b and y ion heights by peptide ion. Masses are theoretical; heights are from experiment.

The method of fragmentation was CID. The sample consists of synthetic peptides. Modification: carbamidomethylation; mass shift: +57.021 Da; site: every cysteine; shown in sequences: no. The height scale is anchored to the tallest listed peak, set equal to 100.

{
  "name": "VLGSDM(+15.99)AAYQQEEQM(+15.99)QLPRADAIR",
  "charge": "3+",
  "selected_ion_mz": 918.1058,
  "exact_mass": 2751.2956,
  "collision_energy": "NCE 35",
  "peak_list": [[1954.852, 1, "b17"], [1309.573, 2, "b12"], [1289.599, 2, "b23^2"], [1270.579, 100, "y22^2"], [1242.068, 11, "y21^2"], [1198.552, 21, "y20^2"], [1197.539, 5, "b21^2"], [1180.530, 3, "b11"], [1141.039, 29, "y19^2"], [1104.507, 3, "b19^2"], [1067.521, 37, "y18^2"], [1052.472, 4, "b10"], [1032.002, 61, "y17^2"], [996.484, 91, "y16^2"], [850.923, 29, "y14^2"], [798.458, 2, "y7"], [786.894, 18, "y13^2"], [761.350, 10, "b8"], [722.372, 11, "y12^2"], [701.405, 2, "y6"], [690.313, 7, "b7"], [657.851, 7, "y11^2"], [619.276, 3, "b6"], [593.822, 5, "y10^2"], [545.304, 2, "y5"], [520.304, 5, "y9^2"], [474.267, 2, "y4"], [472.240, 4, "b5"], [456.275, 7, "y8^2"], [399.733, 13, "y7^2"], [359.240, 6, "y3"], [357.213, 1, "b4"]]
}

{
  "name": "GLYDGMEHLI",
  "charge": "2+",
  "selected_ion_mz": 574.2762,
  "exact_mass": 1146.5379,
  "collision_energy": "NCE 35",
  "peak_list": [[1016.451, 20, "b9"], [977.440, 45, "y8"], [903.367, 15, "b8"], [814.376, 40, "y7"], [766.308, 8, "b7"], [699.349, 38, "y6"], [642.328, 11, "y5"], [637.265, 12, "b6"], [545.766, 46, "y9^2"], [511.287, 20, "y4"], [508.729, 74, "b9^2"], [506.225, 6, "b5"], [489.223, 100, "y8^2"], [452.187, 17, "b8^2"], [449.203, 18, "b4"], [382.245, 17, "y3"], [334.176, 14, "b3"], [321.668, 2, "y5^2"], [245.186, 11, "y2"], [171.113, 5, "b2"]]
}

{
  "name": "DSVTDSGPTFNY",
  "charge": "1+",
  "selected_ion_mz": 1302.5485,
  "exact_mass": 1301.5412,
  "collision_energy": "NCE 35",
  "peak_list": [[1187.521, 4, "y11"], [1121.475, 64, "b11"], [1100.490, 11, "y10"], [1007.432, 100, "b10"], [1001.421, 52, "y9"], [900.373, 19, "y8"], [860.363, 15, "b9"], [785.346, 37, "y7"], [759.316, 2, "b8"], [698.314, 48, "y6"], [662.263, 4, "b7"], [641.293, 56, "y5"], [605.241, 15, "b6"], [544.240, 1, "y4"], [518.209, 4, "b5"], [443.193, 6, "y3"], [403.182, 2, "b4"]]
}

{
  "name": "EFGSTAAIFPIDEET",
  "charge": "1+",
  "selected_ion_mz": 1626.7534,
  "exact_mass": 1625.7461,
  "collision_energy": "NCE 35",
  "peak_list": [[1507.695, 17, "b14"], [1378.652, 7, "b13"], [1350.642, 9, "y13"], [1293.621, 1, "y12"], [1249.610, 6, "b12"], [1206.589, 3, "y11"], [1134.583, 7, "b11"], [1105.541, 4, "y10"], [1034.504, 9, "y9"], [1021.499, 2, "b10"], [963.467, 9, "y8"], [924.446, 20, "b9"], [850.383, 100, "y7"], [777.378, 6, "b8"], [703.314, 44, "y6"]]
}

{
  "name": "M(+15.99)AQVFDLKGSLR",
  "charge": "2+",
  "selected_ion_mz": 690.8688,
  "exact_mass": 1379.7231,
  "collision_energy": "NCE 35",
  "peak_list": [[1206.619, 12, "b11"], [1162.658, 12, "y10"], [1034.599, 50, "y9"], [949.481, 4, "b8"], [935.531, 100, "y8"], [821.386, 12, "b7"], [788.462, 38, "y7"], [708.302, 12, "b6"], [673.436, 65, "y6"], [617.351, 12, "y11^2"], [593.275, 8, "b5"], [581.833, 27, "y10^2"], [560.352, 23, "y5"], [446.207, 19, "b4"], [432.257, 50, "y4"], [375.235, 4, "y3"], [347.138, 31, "b3"], [219.080, 4, "b2"]]
}

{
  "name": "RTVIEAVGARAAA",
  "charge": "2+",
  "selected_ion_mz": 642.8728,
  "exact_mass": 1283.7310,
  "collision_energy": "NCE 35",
  "peak_list": [[1128.637, 41, "y12"], [1027.589, 22, "y11"], [928.521, 20, "y10"], [897.515, 26, "b9"], [826.478, 19, "b8"], [815.437, 20, "y9"], [769.457, 54, "b7"], [686.394, 78, "y8"], [670.388, 19, "b6"], [615.357, 69, "y7"], [599.351, 80, "b5"], [598.349, 69, "b12^2"], [564.822, 2, "y12^2"], [562.830, 26, "b11^2"], [527.312, 100, "b10^2"], [516.289, 17, "y6"], [514.298, 6, "y11^2"], [470.309, 11, "b4"], [464.764, 6, "y10^2"], [459.267, 6, "y5"], [449.261, 6, "b9^2"], [413.743, 4, "b8^2"], [388.230, 15, "y4"], [385.232, 6, "b7^2"], [357.224, 6, "b3"], [335.698, 4, "b6^2"], [258.156, 7, "b2"]]
}

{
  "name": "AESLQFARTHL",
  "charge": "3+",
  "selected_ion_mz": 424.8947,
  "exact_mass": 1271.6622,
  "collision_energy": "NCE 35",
  "peak_list": [[601.320, 8, "y10^2"], [597.347, 3, "y5"], [571.291, 3, "b10^2"], [536.799, 100, "y9^2"], [529.262, 2, "b5"], [493.283, 8, "y8^2"], [436.741, 5, "y7^2"], [372.711, 3, "y6^2"], [201.087, 15, "b2"]]
}

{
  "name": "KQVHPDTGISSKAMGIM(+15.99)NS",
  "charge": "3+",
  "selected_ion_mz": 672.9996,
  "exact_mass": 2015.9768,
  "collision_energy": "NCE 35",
  "peak_list": [[1063.553, 1, "b10"], [1041.470, 9, "y10"], [976.521, 6, "b9"], [956.474, 9, "b18^2"], [954.438, 5, "y9"], [944.948, 5, "y18^2"], [899.453, 82, "b17^2"], [880.919, 2, "y17^2"], [867.406, 10, "y8"], [863.437, 5, "b8"], [831.385, 4, "y16^2"], [825.935, 99, "b16^2"], [806.416, 2, "b7"], [769.393, 13, "b15^2"], [762.855, 11, "y15^2"], [740.882, 100, "b14^2"], [739.311, 5, "y7"], [705.368, 4, "b6"], [656.815, 4, "y13^2"], [639.844, 18, "b12^2"], [606.292, 3, "y12^2"], [590.341, 3, "b5"], [577.781, 3, "y11^2"], [575.796, 6, "b11^2"], [537.234, 14, "y5"], [532.280, 8, "b10^2"], [521.239, 4, "y10^2"], [493.288, 14, "b4"], [488.764, 27, "b9^2"], [480.212, 5, "y4"], [432.222, 6, "b8^2"], [403.711, 2, "b7^2"], [367.128, 15, "y3"], [356.229, 2, "b3"], [353.188, 2, "b6^2"], [220.093, 3, "y2"]]
}

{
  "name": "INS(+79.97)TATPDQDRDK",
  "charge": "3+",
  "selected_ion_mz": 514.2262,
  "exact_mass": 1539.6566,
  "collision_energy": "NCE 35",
  "peak_list": [[974.454, 1, "y8"], [880.345, 2, "b8"], [873.406, 6, "y7"], [776.353, 1, "y6"], [714.294, 33, "y12^2"], [697.783, 9, "b12^2"], [668.265, 2, "b6"], [661.326, 7, "y5"], [657.272, 51, "y11^2"], [640.269, 3, "b11^2"], [573.773, 30, "y10^2"], [567.217, 4, "b5"], [533.268, 4, "y4"], [523.249, 28, "y9^2"], [496.180, 100, "b4"], [487.731, 42, "y8^2"], [437.207, 47, "y7^2"], [418.241, 4, "y3"], [395.133, 7, "b3"], [388.680, 1, "y6^2"], [331.167, 16, "y5^2"], [262.140, 2, "y2"], [228.134, 17, "b2"], [209.624, 4, "y3^2"]]
}

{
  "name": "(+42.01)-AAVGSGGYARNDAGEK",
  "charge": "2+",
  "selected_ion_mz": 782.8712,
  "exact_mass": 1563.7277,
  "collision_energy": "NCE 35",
  "peak_list": [[1418.630, 30, "b15"], [1380.650, 4, "y14"], [1289.587, 10, "b14"], [1281.582, 55, "y13"], [1232.565, 19, "b13"], [1224.560, 13, "y12"], [1161.528, 100, "b12"], [1137.528, 22, "y11"], [1080.507, 14, "y10"], [1046.501, 8, "b11"], [1023.485, 9, "y9"], [932.458, 11, "b10"], [860.422, 18, "y8"], [789.385, 5, "y7"], [726.347, 48, "y15^2"], [709.818, 4, "b15^2"], [705.320, 4, "b8"], [690.829, 54, "y14^2"], [645.297, 2, "b14^2"], [641.295, 47, "y13^2"], [633.284, 27, "y6"], [616.786, 3, "b13^2"], [612.784, 12, "y12^2"], [581.268, 3, "b12^2"], [569.268, 12, "y11^2"], [542.257, 8, "b7"], [540.757, 4, "y10^2"], [519.241, 5, "y5"], [512.246, 2, "y9^2"], [485.235, 2, "b6"], [466.733, 2, "b10^2"], [428.214, 4, "b5"], [404.214, 73, "y4"], [341.182, 14, "b4"], [333.177, 11, "y3"], [284.160, 13, "b3"], [276.155, 3, "y2"]]
}

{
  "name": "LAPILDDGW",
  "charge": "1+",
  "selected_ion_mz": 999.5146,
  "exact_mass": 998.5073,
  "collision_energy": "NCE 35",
  "peak_list": [[886.430, 3, "y8"], [815.393, 100, "y7"], [795.425, 13, "b8"], [738.403, 9, "b7"], [623.376, 5, "b6"], [605.257, 18, "y5"], [508.349, 7, "b5"], [492.173, 2, "y4"], [395.265, 3, "b4"]]
}

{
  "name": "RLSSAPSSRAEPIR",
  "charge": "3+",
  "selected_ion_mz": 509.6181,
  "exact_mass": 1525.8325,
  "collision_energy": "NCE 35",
  "peak_list": [[1083.591, 2, "y10"], [786.410, 3, "b8"], [699.378, 6, "b7"], [685.873, 48, "y13^2"], [676.868, 91, "b13^2"], [629.331, 27, "y12^2"], [620.326, 19, "b12^2"], [612.346, 3, "b6"], [585.336, 26, "y5"], [571.799, 100, "b11^2"], [542.299, 4, "y10^2"], [515.294, 17, "b5"], [514.298, 2, "y4"], [471.759, 21, "b9^2"], [458.254, 2, "y8^2"], [444.257, 6, "b4"], [414.738, 5, "y7^2"], [385.256, 56, "y3"], [371.222, 1, "y6^2"], [357.224, 1, "b3"], [175.119, 22, "y1"]]
}